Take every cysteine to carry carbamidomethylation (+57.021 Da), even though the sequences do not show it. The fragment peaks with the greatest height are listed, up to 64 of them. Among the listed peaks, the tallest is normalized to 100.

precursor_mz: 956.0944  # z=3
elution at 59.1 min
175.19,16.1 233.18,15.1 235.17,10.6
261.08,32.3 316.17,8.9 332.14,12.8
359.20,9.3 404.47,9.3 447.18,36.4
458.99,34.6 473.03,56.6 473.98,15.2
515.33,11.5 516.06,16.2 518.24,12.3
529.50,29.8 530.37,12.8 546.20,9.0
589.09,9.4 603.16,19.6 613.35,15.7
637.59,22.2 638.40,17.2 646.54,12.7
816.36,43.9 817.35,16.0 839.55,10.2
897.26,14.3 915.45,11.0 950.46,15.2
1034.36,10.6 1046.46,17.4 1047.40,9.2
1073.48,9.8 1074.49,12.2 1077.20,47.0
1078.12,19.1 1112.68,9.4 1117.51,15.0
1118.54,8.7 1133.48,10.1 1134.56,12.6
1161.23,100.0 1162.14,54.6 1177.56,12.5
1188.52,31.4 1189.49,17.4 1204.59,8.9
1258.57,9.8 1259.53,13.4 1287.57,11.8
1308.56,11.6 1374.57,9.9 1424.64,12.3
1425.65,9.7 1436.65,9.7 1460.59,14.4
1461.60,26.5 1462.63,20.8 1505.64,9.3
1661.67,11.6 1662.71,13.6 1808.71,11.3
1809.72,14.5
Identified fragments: 175.19 = y1 +R; 359.20 = y3 +PS; 816.36 = y7; 915.45 = y8 +V; 1046.46 = y9 +M; 1117.51 = y10 +A; 1188.52 = y11 +A; 1287.57 = y12 +V; 1424.64 = y13 +H; 1077.20 = y20 2+; 1112.68 = y21 2+ +A; 1161.23 = y22 2+ +P; 261.08 = b2 +ME; 332.14 = b3 +A; 447.18 = b4 +D; 546.20 = b5 +V; 1074.49 = b21 2+; 233.18 = a2; 518.24 = a5; 950.46 = prec-H2O 3+; 817.35 = y7 iso1; 1047.40 = y9 iso1; 1118.54 = y10 iso1; 1189.49 = y11 iso1; 1425.65 = y13 iso1
Suggested sequence: MEADVPAPACAAEEHVAAMVPACEPSR (secure)
Intensity explained: 45% | Cleavages seen: 16 of 26 | From protein: Beta-taxilin (TXLNB, Q8N3L3) | Observed mass: 2865.261 Da

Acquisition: The sample under study is from Homo sapiens. Sample conditions: material: skeletal muscle biopsy; clinical group: healthy (no neuromuscular disorder); extract: whole tissue protein lysate, tryptic digest. Enzyme: trypsin. The mass spectrometer used was Orbitrap Fusion Lumos, with HCD as the fragmentation method. The fragment scans are low resolution (about ±0.5 m/z).